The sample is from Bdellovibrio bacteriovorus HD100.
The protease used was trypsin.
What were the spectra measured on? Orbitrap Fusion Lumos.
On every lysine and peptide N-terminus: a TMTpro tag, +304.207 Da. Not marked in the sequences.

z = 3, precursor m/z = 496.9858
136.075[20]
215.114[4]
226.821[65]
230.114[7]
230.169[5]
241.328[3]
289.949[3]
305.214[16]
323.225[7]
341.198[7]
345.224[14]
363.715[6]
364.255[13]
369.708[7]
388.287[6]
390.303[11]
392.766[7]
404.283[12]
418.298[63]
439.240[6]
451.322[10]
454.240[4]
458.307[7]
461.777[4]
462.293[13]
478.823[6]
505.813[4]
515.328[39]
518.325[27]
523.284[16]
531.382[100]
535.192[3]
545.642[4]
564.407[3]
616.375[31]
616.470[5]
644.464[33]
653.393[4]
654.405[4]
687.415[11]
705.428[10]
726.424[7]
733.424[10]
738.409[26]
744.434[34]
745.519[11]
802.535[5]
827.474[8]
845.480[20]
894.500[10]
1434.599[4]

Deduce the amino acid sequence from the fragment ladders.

Since the precursor at m/z 496.9858 has charge 3+, its neutral mass is 1487.936 Da.

For the y series, read from the C-terminus and start from water plus a proton (19.018):
y? 345.224: +326.206 = a stretch that the mass alone does not identify
y? 458.307: +113.083 = L/I
y? 515.328: +57.021 = G
y? 616.375: +101.047 = T
y? 687.415: +71.040 = A
y? 744.434: +57.019 = G
y? 845.480: +101.046 = T
The last y ion falls 643.46 short of MH+, which corresponds to a stretch that the mass alone does not identify

Reading from the N-terminal end, the b series starts at a proton (1.007):
b1 418.298: +417.291 = L/I with the terminal +304.21
b2 531.382: +113.084 = L/I
b3 644.464: +113.082 = L/I
b4 745.519: +101.055 = T
b5 802.535: +57.016 = G

Putting the steps together: LLLTGATGL[gap 326.206]. This is not a full sequence. L stands for leucine or isoleucine, which have the same mass.

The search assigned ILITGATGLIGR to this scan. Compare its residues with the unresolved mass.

- IGR: calculated 326.207, observed 326.206
Its calculated mass is 1487.936 Da, and the precursor gives 1487.936.

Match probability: 99%
Fragment matches:
- y2-NH3, 215.114
- internal TGA, 230.114
- whole tag, 305.214
- y3, 345.224
- y8-H2O^2, 363.715
- a1, 390.303
- b1, 418.298
- y4, 458.307
- y5, 515.328
- b2, 531.382
- y6, 616.375
- a3, 616.470
- b3, 644.464
- y7, 687.415
- y8-H2O, 726.424
- y8, 744.434
- b4, 745.519
- b5, 802.535
- y9-H2O, 827.474
- y9, 845.480